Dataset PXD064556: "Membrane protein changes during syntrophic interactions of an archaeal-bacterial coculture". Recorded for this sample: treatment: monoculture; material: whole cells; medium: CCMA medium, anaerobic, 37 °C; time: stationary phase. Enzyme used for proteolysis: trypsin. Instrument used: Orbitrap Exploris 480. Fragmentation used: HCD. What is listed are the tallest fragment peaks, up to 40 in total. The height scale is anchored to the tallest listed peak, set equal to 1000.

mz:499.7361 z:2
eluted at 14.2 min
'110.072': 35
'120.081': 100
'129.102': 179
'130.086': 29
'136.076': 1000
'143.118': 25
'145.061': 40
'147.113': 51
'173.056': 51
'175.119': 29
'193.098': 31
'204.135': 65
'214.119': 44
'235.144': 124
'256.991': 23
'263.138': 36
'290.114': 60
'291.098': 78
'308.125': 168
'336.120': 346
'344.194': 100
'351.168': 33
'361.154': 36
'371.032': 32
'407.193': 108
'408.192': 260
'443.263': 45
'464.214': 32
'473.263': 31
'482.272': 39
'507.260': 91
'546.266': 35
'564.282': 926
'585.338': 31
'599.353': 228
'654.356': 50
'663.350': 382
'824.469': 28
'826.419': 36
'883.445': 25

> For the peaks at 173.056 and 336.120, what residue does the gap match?
Observed difference: 163.064. Matching residue: tyrosine (Y). Residue mass: 163.063.

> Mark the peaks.
| m/z | ion |
|---|---|
| 147.113 | y1 |
| 204.135 | y2 |
| 351.168 | y3 |
| 408.192 | y4 |
| 507.260 | y5 |
| 564.282 | y6 |
| 663.350 | y7 |
| 826.419 | y8 |
| 173.056 | b2 |
| 336.120 | b3 |
| 129.102 | y1-H2O |
| 130.086 | y1-NH3 |
| 344.194 | y4-CH4SO |
| 443.263 | y5-CH4SO |
| 599.353 | y7-CH4SO |
| 145.061 | a2 |
| 308.125 | a3 |
| 214.119 | internal-GVG |
| 235.144 | internal-YV-CO |
| 263.138 | internal-YV |
| 361.154 | internal-GVGM[Oxidation] |
| 136.076 | immonium Y |

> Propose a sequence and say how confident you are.
N[Deamidated]GYVGVGM[Oxidation]GK
Match confidence: near certain

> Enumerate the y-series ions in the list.
y1, y2, y3, y4, y5, y6, y7 and y8.